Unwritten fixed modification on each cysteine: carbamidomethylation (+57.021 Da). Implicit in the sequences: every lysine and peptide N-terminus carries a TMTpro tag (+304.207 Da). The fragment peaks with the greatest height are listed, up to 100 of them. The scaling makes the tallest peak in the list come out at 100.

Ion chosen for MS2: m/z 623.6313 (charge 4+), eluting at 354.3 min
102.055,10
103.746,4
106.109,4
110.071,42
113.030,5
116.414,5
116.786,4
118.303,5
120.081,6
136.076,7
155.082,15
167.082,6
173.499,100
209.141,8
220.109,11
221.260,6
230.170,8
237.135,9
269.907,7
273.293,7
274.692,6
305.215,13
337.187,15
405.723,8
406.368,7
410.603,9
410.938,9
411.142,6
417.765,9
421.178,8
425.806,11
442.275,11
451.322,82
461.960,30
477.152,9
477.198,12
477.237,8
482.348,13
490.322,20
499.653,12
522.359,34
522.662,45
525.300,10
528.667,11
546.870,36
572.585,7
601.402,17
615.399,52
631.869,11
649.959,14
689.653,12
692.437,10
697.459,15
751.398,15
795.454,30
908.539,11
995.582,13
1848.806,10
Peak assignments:
y1 +K: 451.322
y2 +A: 522.359
y5 +GDT: 795.454
y6 +I: 908.539
y10 2+: 631.869
b2 2+ +IK: 425.806
b3 2+ +I: 482.348
b4 2+ +E: 546.870
b5 2+ +H: 615.399
b5 3+: 410.603
b7 2+ +PG: 692.437
b7 3+: 461.960
b8 3+ +L: 499.653
b9 3+ +S: 528.667
internal-PG: 155.082
imm E: 102.055
imm H: 110.071
intact tag: 305.215
b5 3+ 13C: 410.938
First choice: IKIEHPGLSIGDTAK 99%
Chemical formula: C94[13C]21H194N22[15N]6O31
Theoretical neutral mass: 2490.4991 Da
Error: -1.2 ppm
Explained intensity: 48%
Cleavages seen: 10 of 14
Measured neutral mass: 2490.496 Da

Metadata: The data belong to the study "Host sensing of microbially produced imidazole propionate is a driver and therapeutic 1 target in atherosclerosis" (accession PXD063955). Species of origin: Mus musculus. Peptides were produced with trypsin as the protease. Mass spectrometer: Orbitrap Fusion. Fragmentation method: HCD.